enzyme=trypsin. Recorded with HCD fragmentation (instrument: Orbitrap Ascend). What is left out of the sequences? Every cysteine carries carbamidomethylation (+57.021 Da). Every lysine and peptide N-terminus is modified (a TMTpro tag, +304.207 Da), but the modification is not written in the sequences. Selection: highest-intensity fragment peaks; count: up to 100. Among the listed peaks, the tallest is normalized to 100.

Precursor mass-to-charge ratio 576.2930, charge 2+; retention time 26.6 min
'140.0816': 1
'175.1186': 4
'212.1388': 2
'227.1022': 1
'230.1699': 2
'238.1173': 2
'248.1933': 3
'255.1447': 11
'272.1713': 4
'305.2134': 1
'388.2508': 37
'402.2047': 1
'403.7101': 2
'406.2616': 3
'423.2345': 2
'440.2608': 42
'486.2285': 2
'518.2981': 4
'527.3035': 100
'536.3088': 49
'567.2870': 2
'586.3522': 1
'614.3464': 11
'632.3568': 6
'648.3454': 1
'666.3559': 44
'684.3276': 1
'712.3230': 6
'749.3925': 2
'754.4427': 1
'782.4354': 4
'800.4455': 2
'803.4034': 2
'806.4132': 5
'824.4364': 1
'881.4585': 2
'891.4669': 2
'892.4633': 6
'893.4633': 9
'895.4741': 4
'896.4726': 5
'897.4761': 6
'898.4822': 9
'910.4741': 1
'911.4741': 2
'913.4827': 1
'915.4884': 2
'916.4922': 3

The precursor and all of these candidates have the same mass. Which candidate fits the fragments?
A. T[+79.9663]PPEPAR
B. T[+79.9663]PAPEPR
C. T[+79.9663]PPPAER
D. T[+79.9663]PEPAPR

T[+79.9663]PEPAPR, choice D. The b and y ion matches total 3 for A, 4 for B, 3 for C and 6 for D.

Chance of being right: 98%
Peak identities:
175.1186 y1
227.1022 internal PE
255.1447 y2-NH3
272.1713 y2
305.2134 whole tag
423.2345 y4-NH3
440.2608 y4
486.2285 b1
527.3035 p-H3PO4^2+
567.2870 p-H2O^2+
614.3464 b3-H3PO4
648.3454 y6-H2O
666.3559 y6
684.3276 a3
712.3230 b3
782.4354 b5-H3PO4